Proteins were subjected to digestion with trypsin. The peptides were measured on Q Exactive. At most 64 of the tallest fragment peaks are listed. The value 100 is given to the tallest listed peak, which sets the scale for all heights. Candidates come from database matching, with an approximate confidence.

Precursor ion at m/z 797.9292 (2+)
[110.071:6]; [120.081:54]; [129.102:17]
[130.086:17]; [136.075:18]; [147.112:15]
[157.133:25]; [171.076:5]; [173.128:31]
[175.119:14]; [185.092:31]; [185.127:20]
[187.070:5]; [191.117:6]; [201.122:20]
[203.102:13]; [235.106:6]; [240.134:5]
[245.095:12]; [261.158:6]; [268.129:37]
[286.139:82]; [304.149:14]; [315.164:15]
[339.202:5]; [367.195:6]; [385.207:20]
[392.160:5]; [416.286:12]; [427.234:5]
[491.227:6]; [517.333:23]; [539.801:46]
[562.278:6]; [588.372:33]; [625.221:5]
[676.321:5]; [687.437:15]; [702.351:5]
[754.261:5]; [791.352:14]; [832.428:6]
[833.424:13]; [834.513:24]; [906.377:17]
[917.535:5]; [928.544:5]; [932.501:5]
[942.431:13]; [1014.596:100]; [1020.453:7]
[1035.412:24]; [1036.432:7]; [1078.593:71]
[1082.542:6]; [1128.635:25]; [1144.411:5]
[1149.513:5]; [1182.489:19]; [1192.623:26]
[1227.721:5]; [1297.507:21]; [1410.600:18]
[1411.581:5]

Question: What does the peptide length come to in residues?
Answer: Length: 15 residues.

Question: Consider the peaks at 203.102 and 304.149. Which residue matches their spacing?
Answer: They sit 101.047 apart, and that matches threonine (T) (residue mass 101.048).

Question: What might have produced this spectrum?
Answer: TTTVNPM(ox)FVATGLVK
Confidence: 99%

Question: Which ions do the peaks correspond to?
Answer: 147.112 = y1 +K | 416.286 = y4 +GLV | 517.333 = y5 +T | 588.372 = y6 +A | 687.437 = y7 +V | 834.513 = y8 +F | 1078.593 = y10 +PM(ox) | 539.801 = y10²⁺ | 203.102 = b2 +TT | 304.149 = b3 +T | 129.102 = y1-H2O | 130.086 = y1-NH3 | 1014.596 = y10-CH4SO | 1128.635 = y11-CH4SO | 185.092 = b2-H2O | 286.139 = b3-H2O | 385.207 = b4-H2O | 173.128 = internal TV-CO | 201.122 = internal TV | 245.095 = internal PM(ox) | 315.164 = internal TVN | 392.160 = internal PM(ox)F | 491.227 = internal PM(ox)FV | 120.081 = Imm-F
Apparently also in the isolation window: AILDFEDDDEEKR, 2+, precursor 797.87. Ions: 175.119 = y1 | 185.127 = b2 | 676.321 = y5 | 791.352 = y6 | 906.377 = y7 | 1182.489 = y9 | 1297.507 = y10 | 1410.600 = y11